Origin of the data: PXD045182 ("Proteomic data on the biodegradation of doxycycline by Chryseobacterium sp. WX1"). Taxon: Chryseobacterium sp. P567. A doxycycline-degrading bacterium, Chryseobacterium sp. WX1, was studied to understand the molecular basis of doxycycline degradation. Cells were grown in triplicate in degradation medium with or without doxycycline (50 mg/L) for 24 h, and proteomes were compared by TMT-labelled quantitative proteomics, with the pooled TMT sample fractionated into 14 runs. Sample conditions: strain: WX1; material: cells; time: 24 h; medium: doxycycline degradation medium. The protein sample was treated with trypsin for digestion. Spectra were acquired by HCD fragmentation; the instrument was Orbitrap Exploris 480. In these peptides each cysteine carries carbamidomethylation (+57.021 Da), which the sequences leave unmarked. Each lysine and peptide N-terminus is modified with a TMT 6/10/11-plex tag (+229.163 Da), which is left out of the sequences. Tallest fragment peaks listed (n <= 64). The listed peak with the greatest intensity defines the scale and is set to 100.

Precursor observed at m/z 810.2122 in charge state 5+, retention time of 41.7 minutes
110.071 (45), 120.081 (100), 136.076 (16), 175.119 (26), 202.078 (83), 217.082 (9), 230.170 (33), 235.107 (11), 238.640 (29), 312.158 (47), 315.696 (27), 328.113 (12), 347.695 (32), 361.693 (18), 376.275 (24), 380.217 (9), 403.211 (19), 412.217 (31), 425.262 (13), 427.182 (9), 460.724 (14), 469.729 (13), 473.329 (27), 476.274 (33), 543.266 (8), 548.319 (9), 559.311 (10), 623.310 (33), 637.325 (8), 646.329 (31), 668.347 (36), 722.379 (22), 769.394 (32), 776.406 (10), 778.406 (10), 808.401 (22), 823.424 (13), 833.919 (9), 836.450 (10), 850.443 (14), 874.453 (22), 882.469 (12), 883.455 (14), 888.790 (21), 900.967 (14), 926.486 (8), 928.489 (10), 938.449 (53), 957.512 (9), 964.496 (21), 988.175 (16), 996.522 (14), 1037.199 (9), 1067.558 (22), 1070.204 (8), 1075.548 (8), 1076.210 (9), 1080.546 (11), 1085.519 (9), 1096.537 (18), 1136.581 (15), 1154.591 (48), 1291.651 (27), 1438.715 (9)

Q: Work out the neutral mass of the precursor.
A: 4046.025 Da, which is the difference m/z − 1.00728 multiplied by 5.

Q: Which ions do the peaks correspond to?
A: 175.12 [y1]; 425.26 [y3]; 668.35 [y6]; 769.39 [y7]; 996.52 [y9]; 1067.56 [y10]; 1154.59 [y11]; 1291.65 [y12]; 646.33 [y12++]; 1438.72 [y13]; 776.41 [y14++]; 833.92 [y15++]; 883.46 [y16++]; 1096.54 [y20++]; 850.44 [y21+++]; 888.79 [y22+++]; 926.49 [y23+++]; 964.50 [y24+++]; 988.18 [y25+++]; 1037.20 [y26+++]; 1075.55 [y27+++]; 476.27 [b2]; 623.31 [b3]; 722.38 [b4]; 823.42 [b5]; 938.45 [b6]; 1085.52 [b7]; 928.49 [b12++]; 1136.58 [y11-H2O]; 637.33 [y12-H2O++]; 874.45 [y16-H2O++]; 559.31 [b3-CH4SO]; 217.08 [internal TD]; 328.11 [internal PDD]; 427.18 [internal PDDV]; 110.07 [imm. H]; 120.08 [imm. F]; 230.17 [cleaved tag]

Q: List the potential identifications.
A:
1) VM[Oxidation]M[Oxidation]VTDFANLDKPDDVVDLFHSANLTGGELHR, probability 0.99